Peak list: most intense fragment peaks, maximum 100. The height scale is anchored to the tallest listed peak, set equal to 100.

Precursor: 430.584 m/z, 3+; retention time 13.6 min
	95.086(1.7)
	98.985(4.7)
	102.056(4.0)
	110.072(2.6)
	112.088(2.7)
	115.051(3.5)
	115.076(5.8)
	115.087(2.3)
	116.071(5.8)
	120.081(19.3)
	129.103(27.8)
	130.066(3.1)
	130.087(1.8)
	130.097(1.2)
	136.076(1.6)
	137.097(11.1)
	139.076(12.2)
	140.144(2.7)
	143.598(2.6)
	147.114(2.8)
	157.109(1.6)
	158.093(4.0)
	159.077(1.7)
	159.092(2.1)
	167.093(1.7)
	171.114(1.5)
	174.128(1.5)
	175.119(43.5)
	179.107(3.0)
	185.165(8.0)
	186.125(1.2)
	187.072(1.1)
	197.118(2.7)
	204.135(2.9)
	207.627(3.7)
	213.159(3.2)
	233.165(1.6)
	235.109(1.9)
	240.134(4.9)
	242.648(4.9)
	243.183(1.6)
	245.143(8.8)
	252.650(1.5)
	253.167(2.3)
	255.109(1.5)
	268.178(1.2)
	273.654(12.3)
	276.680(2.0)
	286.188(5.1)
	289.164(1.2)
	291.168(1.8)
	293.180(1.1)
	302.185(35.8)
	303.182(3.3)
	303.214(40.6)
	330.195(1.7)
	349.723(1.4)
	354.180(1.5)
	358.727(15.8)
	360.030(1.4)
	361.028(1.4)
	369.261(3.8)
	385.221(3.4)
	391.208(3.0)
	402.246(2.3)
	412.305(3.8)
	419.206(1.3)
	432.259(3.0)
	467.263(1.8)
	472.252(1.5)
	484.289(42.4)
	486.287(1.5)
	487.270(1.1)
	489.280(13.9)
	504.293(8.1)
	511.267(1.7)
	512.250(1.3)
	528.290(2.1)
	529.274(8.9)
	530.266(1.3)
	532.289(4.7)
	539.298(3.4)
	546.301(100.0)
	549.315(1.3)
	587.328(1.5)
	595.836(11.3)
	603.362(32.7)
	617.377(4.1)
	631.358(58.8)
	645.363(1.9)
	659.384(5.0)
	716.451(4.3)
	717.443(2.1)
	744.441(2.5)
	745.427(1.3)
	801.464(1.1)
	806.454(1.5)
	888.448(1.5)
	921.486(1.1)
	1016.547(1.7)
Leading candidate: VLRDFIGGEKR
Probability correct: 0.99
Alternatives: none
Theoretical neutral mass: 1288.7252 Da
Matched intensity: 69%
Cleavages seen: 10 of 10
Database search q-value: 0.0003
Taxon: Nitrospira moscoviensis
Observed mass: 1288.730 Da
Identified fragments: Imm-E (102.056) | Imm-R-NH3 (112.088) | int. GG (115.051) | Imm-F (120.081) | y2-NH3²⁺ (143.598) | y1-H2O (157.109) | y1-NH3 (158.093) | int. GE-CO (159.077) | int. IG (171.114) | y1 (175.119) | a2 (185.165) | int. GE (187.072) | y3-H2O²⁺ (207.627) | b2 (213.159) | b4²⁺ (242.648) | y4²⁺ (245.143) | y5²⁺ (273.654) | y2-NH3 (286.188) | y2 (303.214) | y6²⁺ (330.195) | b3 (369.261) | int. LRD (385.221) | int. RDF (419.206) | y3 (432.259) | b4-NH3 (467.263) | y4-NH3 (472.252) | b4 (484.289) | y4 (489.280) | y5-H2O (528.290) | y5-NH3 (529.274) | int. LRDF (532.289) | y9²⁺ (539.298) | y5 (546.301) | b10-H2O²⁺ (549.315) | y10-NH3²⁺ (587.328) | y10²⁺ (595.836) | a5 (603.362) | b5 (631.358) | y6 (659.384) | a6 (716.451) | b6 (744.441) | b7 (801.464) | y7 (806.454) | y8 (921.486)

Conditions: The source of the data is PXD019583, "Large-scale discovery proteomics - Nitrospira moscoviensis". The sample analysed here came from Nitrospira moscoviensis. Enzymatic digestion was performed using trypsin. Mass spectrometer used: Q Exactive.